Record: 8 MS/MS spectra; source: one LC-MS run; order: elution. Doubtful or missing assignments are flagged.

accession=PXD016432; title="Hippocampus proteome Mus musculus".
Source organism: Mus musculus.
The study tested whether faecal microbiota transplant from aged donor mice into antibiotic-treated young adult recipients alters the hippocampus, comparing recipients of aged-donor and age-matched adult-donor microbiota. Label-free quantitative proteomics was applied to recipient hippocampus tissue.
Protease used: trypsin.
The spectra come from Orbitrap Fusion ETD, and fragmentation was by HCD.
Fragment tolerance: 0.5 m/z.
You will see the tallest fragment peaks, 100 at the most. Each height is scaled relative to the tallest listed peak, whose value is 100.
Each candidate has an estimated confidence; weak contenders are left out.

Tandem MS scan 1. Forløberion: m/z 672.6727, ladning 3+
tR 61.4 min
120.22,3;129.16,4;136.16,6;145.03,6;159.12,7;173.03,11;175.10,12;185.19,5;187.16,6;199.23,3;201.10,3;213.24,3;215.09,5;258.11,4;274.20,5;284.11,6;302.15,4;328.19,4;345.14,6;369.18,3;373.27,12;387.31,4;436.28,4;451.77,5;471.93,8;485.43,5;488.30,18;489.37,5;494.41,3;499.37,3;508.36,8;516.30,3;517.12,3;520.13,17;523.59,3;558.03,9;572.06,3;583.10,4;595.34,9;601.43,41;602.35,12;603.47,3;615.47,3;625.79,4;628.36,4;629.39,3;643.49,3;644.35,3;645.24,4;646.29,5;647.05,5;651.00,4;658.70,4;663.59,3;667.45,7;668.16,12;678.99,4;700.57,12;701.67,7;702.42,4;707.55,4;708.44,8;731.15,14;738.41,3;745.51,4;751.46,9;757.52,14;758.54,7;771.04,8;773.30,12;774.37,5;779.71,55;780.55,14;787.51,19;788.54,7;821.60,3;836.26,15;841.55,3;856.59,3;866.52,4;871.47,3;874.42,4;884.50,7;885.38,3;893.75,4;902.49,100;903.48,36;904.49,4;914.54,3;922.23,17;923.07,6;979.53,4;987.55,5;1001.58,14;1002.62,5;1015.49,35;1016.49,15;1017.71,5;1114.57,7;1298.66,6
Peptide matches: {"GH[Carbamidomethyl]YTEGAELVDSVLDVVR": "40%", "[Carbamidomethyl]-GHYTEGAELVDSVLDVVR": "25%", "anything else": "35%"}
Localization is not certain.
Measured neutral mass: 2014.996 Da
Labelled peaks for the leading candidate: 136.16 (imm Y); 175.10 (y1); 274.20 (y2); 373.27 (y3); 488.30 (y4); 489.37 (y4 13C); 508.36 (b9(2+)); 516.30 (b4); 558.03 (y10(2+) or b10(2+)); 601.43 (y5); 602.35 (y5 13C); 615.47 (b11(2+)); 645.24 (b5); 700.57 (y6); 701.67 (y6 13C); 702.42 (b6); 708.44 (b13(2+)); 773.30 (b7); 774.37 (b7 13C); 787.51 (y7); 788.54 (y7 13C); 902.49 (y8); 903.48 (y8 13C); 1001.58 (y9); 1002.62 (y9 13C); 1015.49 (b9); 1016.49 (b9 13C)

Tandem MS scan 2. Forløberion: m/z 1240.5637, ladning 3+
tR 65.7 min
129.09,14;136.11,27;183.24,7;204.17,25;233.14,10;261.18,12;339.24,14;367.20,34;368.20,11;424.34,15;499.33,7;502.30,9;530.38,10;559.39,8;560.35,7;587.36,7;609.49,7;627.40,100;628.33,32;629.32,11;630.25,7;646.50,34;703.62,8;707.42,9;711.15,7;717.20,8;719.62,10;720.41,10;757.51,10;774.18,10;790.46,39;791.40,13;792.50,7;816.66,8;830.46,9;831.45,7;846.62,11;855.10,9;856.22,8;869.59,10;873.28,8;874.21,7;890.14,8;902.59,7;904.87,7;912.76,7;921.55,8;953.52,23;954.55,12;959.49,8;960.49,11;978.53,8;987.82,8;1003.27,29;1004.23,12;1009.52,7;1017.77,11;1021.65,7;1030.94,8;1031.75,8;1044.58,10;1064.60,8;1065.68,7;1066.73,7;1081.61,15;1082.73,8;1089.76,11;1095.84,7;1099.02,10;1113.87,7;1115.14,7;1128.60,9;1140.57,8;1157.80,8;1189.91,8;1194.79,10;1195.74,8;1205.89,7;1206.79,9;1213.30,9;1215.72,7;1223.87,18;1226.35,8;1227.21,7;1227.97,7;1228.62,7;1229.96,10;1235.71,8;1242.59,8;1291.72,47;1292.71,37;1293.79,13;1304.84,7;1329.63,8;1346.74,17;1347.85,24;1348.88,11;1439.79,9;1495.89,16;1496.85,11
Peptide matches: {"[Carbamyl]-DEDKDKVGNIEYFGMGGYYGFPLQYYPYYGK": "50%", "DEDK[Carbamyl]DKVGNIEYFGMGGYYGFPLQYYPYYGK": "15%", "DEDKDK[Carbamyl]VGNIEYFGMGGYYGFPLQYYPYYGK": "10%", "anything else": "25%"}
Localization is not certain.
Measured neutral mass: 3718.669 Da
Labelled peaks for the leading candidate: 129.09 (y1-H2O); 136.11 (imm Y); 204.17 (y2); 367.20 (y3); 368.20 (y3 13C); 530.38 (y4); 627.40 (y5); 628.33 (y5 13C); 646.50 (y10(2+) or b5); 790.46 (y6); 791.40 (y6 13C); 921.55 (b16(2+)); 953.52 (y7); 954.55 (y7 13C); 1044.58 (b9); 1081.61 (y8); 1082.73 (y8 13C); 1140.57 (b10-NH3); 1194.79 (y9); 1195.74 (y9 13C); 1291.72 (y10); 1292.71 (y10 13C); 1495.89 (y12); 1496.85 (y12 13C)

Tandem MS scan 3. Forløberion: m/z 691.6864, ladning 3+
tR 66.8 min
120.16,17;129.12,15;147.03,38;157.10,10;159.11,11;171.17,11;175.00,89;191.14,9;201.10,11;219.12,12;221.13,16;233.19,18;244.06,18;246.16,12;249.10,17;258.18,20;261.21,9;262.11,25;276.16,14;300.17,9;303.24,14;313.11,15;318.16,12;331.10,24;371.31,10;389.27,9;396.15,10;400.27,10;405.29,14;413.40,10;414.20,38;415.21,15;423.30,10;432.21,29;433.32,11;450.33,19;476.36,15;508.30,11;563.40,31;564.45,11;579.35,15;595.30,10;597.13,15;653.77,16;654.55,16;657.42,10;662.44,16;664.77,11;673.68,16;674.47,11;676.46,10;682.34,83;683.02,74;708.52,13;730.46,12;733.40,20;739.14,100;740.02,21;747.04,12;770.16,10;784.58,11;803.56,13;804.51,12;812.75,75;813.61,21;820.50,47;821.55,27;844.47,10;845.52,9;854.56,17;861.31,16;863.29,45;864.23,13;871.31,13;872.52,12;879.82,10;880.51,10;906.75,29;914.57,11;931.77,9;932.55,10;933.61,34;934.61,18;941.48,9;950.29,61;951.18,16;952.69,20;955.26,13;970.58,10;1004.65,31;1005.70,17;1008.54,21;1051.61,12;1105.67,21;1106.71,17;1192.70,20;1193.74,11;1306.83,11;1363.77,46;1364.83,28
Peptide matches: {"[Carbamyl]-MSSTFIGNSTAIQELFKR": "80%", "anything else": "20%"}
Measured neutral mass: 2072.037 Da
Labelled peaks: 120.16 (imm F); 147.03 (a1); 157.10 (y1-H2O); 175.00 (b1); 262.11 (b2); 303.24 (y2); 331.10 (b3-H2O); 432.21 (b4-H2O or y3-H2O); 450.33 (y3); 563.40 (y4); 564.45 (y4 13C); 597.13 (y10(2+) or b5); 682.34 (y12(2+) or b13-H2O(2+)); 739.14 (y13(2+)); 747.04 (b14-H2O(2+)); 812.75 (y14(2+) or b15(2+)); 820.50 (y6); 821.55 (y6 13C); 863.29 (y15(2+)); 906.75 (y16(2+)); 933.61 (y7); 934.61 (y7 13C); 950.29 (y17(2+) or b17(2+)); 1004.65 (y8); 1005.70 (y8 13C); 1105.67 (y9); 1106.71 (y9 13C); 1192.70 (y10); 1193.74 (y10 13C); 1306.83 (y11); 1363.77 (y12); 1364.83 (y12 13C)

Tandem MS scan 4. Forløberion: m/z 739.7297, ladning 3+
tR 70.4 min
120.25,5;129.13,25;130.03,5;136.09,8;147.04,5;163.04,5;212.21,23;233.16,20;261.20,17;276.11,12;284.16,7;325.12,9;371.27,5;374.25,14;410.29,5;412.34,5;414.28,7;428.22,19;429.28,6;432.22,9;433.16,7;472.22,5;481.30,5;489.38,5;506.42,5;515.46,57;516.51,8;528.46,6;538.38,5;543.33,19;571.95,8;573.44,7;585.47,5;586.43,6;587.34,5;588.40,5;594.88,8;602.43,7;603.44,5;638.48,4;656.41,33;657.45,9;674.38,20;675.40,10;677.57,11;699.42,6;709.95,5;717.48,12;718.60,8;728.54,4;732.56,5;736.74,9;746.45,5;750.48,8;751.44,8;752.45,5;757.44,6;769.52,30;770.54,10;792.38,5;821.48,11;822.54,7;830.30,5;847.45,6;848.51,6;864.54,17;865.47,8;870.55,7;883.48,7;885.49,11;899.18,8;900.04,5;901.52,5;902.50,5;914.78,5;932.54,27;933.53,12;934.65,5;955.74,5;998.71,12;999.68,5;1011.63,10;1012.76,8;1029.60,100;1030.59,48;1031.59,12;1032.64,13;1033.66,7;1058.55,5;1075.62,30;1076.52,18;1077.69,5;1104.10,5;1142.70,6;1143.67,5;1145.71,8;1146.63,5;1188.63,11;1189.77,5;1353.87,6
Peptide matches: {"[Carbamyl]-FKLGLDFPNLPYLIDGSHK": "55%", "anything else": "45%"}
Measured neutral mass: 2216.167 Da
Labelled peaks: 120.25 (imm F); 129.13 (y1-H2O); 136.09 (imm Y); 284.16 (y2); 371.27 (y3); 410.29 (y4-H2O); 414.28 (b3-H2O); 428.22 (y4); 429.28 (y4 13C); 432.22 (b3); 481.30 (b8(2+)); 489.38 (b4); 515.46 (y9(2+)); 538.38 (b9(2+)); 543.33 (y5); 571.95 (y10(2+)); 594.88 (b10(2+)); 602.43 (b5); 638.48 (y6-H2O); 656.41 (y6); 657.45 (y6 13C); 677.57 (y12(2+)); 699.42 (b6-H2O); 717.48 (b6); 769.52 (y7); 770.54 (y7 13C); 864.54 (b7); 865.47 (b7 13C); 932.54 (y8); 933.53 (y8 13C); 1011.63 (y9-H2O); 1012.76 (y9-H2O 13C); 1029.60 (y9); 1030.59 (y9 13C); 1058.55 (b9-NH3); 1075.62 (b9); 1076.52 (b9 13C); 1142.70 (y10); 1143.67 (y10 13C); 1188.63 (b10); 1189.77 (b10 13C); 1353.87 (y12)

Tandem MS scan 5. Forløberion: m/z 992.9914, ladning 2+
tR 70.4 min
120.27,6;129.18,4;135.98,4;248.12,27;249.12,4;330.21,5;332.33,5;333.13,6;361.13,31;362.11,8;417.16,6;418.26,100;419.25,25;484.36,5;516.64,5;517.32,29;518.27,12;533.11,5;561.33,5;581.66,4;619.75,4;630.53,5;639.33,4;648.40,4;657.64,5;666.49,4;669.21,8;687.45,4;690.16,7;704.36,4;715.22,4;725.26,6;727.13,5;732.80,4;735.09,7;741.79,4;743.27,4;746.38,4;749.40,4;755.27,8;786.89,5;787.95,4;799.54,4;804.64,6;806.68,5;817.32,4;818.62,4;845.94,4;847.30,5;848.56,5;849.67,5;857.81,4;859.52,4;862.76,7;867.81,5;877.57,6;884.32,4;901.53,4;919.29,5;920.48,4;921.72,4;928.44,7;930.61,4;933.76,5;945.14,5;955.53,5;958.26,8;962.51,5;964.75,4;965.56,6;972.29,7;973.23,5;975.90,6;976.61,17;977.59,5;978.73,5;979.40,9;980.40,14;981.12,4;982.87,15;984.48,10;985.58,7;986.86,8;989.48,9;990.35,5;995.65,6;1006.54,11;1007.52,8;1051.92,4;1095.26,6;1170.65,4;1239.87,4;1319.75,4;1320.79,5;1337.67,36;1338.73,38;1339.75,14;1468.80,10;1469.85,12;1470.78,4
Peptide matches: {"[Carbamyl]-GFLGVMPAYSAAEDALTTK": "90%"}
Modified residues: carbamylation on the N-terminus
Mass error: +3.6 ppm
Measured neutral mass: 1983.968 Da
Labelled peaks: 129.18 (y1-H2O); 248.12 (b2 or y2); 333.13 (a3); 361.13 (b3); 362.11 (b3 13C); 418.26 (b4); 419.25 (b4 13C); 517.32 (b5); 518.27 (b5 13C); 669.21 (y13(2+)); 848.56 (y8); 901.53 (y9-H2O); 979.40 (b9); 989.48 (y10-NH3); 990.35 (y10-NH3 13C); 1006.54 (y10); 1007.52 (y10 13C); 1337.67 (y13); 1468.80 (y14)

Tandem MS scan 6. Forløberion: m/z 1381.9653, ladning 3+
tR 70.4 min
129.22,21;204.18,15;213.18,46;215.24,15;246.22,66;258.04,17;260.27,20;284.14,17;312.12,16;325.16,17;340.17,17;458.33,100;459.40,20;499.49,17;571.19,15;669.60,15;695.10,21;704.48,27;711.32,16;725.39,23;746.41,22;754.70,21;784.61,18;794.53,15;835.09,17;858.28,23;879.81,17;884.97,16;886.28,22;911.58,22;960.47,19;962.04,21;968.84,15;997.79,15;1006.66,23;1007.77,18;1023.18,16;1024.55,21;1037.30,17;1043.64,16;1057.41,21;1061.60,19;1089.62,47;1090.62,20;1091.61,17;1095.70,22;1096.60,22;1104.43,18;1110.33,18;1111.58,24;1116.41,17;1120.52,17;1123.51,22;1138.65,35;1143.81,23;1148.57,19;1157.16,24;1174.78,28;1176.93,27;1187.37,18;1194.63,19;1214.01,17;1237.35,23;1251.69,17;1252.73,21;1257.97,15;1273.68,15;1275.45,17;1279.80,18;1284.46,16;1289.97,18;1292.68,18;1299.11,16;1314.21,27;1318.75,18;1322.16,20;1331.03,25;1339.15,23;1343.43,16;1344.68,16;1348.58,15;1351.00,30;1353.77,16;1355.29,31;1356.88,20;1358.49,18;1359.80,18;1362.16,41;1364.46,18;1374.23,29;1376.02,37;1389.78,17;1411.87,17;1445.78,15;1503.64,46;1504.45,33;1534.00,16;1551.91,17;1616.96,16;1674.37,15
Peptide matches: {"IPDPSTWNLNPDASYVYFC[Carbamidomethyl]AN[Deamidated]ETVHGVEFDFVPDVK": "60%", "anything else": "40%"}
Measured neutral mass: 4142.874 Da
Labelled peaks: 129.22 (y1-H2O); 246.22 (y2); 458.33 (y4); 459.40 (y4 13C); 695.10 (y12(2+)); 704.48 (y6); 879.81 (y22(3+)); 911.58 (b8); 1024.55 (b9); 1095.70 (y9); 1138.65 (b10); 1194.63 (y10); 1214.01 (b21(2+)); 1237.35 (y21(2+)); 1251.69 (y11); 1318.75 (y22(2+)); 1344.68 (y35(3+)); 1362.16 (y23(2+)); 1376.02 (p-H2O(3+)); 1503.64 (y26(2+)); 1674.37 (y29(2+))

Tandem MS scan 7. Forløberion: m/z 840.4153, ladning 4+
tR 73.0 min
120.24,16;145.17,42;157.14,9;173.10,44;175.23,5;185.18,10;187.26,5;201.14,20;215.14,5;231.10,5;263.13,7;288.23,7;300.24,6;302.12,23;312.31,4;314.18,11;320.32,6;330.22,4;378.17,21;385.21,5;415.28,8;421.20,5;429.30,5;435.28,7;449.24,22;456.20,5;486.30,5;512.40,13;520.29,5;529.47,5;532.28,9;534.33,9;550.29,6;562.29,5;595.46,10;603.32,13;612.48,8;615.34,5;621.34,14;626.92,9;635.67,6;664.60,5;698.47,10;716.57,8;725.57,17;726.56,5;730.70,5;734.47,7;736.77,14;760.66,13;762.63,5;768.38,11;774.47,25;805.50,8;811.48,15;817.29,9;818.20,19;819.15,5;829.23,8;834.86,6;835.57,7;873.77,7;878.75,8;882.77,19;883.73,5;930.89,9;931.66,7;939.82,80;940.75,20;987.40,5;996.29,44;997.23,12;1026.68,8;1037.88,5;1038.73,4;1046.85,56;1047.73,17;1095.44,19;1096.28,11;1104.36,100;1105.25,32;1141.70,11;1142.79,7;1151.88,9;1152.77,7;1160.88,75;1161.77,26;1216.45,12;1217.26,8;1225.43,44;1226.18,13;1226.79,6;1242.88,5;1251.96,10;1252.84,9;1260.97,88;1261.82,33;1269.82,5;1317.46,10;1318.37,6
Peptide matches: {"TAFDDAIAELDTLNEDSYKDSTLIM[Carbamidomethyl]QLLR": "25%", "TAFDDAIAELDTLNE[Carbamidomethyl]DSYKDSTLIMQLLR": "15%", "TAFDDAIAE[Carbamidomethyl]LDTLNEDSYKDSTLIMQLLR": "10%", "TAFDDAIAELD[Carbamidomethyl]TLNEDSYKDSTLIMQLLR": "10%", "anything else": "40%"}
Localization is not certain.
Measured neutral mass: 3357.632 Da
Labelled peaks for the leading candidate: 120.24 (imm F); 145.17 (a2); 157.14 (y1-H2O); 173.10 (b2); 175.23 (y1); 201.14 (y3(2+)); 288.23 (y2); 302.12 (b3-H2O); 320.32 (b3); 435.28 (b4); 512.40 (y4-NH3); 529.47 (y4); 532.28 (b5-H2O); 550.29 (b5); 603.32 (b6-H2O); 621.34 (b6); 734.47 (b7); 805.50 (b8); 1026.68 (y8-H2O)

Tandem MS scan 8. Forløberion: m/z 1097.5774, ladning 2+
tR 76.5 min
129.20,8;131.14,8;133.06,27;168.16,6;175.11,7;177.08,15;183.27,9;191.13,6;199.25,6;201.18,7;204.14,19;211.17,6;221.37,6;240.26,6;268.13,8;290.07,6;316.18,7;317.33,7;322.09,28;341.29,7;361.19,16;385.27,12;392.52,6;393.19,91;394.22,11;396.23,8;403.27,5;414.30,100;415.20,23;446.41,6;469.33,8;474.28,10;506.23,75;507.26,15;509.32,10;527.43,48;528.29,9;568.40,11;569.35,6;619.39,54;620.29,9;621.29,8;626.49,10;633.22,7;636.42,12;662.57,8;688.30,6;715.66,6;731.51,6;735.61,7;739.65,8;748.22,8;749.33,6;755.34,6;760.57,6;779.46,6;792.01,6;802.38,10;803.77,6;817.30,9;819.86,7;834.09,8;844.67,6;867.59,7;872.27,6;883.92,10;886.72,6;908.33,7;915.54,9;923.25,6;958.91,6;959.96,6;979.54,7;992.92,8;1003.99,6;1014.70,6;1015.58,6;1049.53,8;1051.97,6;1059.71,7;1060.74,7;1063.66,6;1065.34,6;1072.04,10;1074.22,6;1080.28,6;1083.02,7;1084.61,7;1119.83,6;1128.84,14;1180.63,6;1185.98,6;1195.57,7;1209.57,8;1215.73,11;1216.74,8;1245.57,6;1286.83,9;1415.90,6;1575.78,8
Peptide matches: {"[Carbamyl]-FMALIC[Carbamidomethyl]EASGGGAFLVLPLGK": "90%"}
Modified residues: carbamylation on the N-terminus and carbamidomethylation on C6
Mass error: +3.5 ppm
Measured neutral mass: 2193.140 Da
Labelled peaks: 129.20 (y1-H2O); 191.13 (b1); 204.14 (y2); 322.09 (b2); 393.19 (b3); 394.22 (b3 13C); 396.23 (y4-H2O); 414.30 (y4); 415.20 (y4 13C); 506.23 (b4); 507.26 (b4 13C); 509.32 (y5-H2O); 527.43 (y5); 528.29 (y5 13C); 619.39 (b5); 620.29 (b5 13C); 626.49 (y6); 739.65 (y7); 779.46 (b6); 886.72 (y8); 908.33 (b7); 979.54 (b8); 1014.70 (y10); 1128.84 (y12); 1180.63 (b11); 1209.57 (a12); 1215.73 (y13); 1216.74 (y13 13C); 1286.83 (y14); 1415.90 (y15); 1575.78 (y16)